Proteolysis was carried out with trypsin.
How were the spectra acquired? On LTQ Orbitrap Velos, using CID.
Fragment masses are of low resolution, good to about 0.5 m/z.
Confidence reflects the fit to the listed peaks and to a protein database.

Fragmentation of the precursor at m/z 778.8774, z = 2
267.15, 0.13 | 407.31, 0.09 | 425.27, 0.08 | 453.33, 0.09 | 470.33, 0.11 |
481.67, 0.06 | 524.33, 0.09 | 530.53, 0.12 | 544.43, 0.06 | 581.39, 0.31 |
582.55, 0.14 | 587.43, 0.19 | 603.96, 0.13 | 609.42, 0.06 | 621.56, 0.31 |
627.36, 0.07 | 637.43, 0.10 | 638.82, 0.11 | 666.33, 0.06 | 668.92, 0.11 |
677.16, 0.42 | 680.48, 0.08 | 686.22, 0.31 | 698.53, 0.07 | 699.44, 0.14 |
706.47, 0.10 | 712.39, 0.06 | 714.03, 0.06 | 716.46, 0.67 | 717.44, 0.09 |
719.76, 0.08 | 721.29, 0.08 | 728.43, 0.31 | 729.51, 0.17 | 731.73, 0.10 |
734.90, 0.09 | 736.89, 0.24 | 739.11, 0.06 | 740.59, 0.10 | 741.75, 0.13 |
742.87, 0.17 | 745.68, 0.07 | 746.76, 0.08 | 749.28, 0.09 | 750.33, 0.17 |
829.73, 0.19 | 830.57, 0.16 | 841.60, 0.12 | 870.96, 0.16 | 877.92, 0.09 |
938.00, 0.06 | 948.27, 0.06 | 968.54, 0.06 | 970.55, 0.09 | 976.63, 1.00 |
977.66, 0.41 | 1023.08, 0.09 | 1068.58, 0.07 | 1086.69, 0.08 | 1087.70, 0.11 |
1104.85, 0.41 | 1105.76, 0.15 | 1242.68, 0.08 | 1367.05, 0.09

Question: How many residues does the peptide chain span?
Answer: 13 residues in total.

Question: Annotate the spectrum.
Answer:
* 587.43 = y5
* 716.46 = y6
* 829.73 = y7
* 976.63 = y8
* 1104.85 = y9
* 621.56 = y10(2+)
* 686.22 = y11(2+)
* 453.33 = b4
* 581.39 = b5
* 728.43 = b6
* 841.60 = b7
* 970.55 = b8
* 698.53 = y6-H2O
* 699.44 = y6-NH3
* 1086.69 = y9-H2O
* 1087.70 = y9-NH3
* 677.16 = y11-H2O(2+)
* 425.27 = a4
* 582.55 = b5 M+1
* 717.44 = y6 M+1
* 729.51 = b6 M+1
* 977.66 = y8 M+1
* 1105.76 = y9 M+1

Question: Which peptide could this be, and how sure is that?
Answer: ADEHQFIENGLQR (prob. 0.99)

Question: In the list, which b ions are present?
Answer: b4, b5, b6, b7 and b8.

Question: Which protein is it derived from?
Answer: Small ribosomal subunit protein uS3 (rps3, A0A8T5CAT6), residues 2 to 14.

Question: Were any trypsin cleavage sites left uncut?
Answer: Zero missed sites.

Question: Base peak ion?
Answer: The ion y8 gives the peak at m/z 976.63; it corresponds to the last 8 residues (FIENGLQR), charge 1+.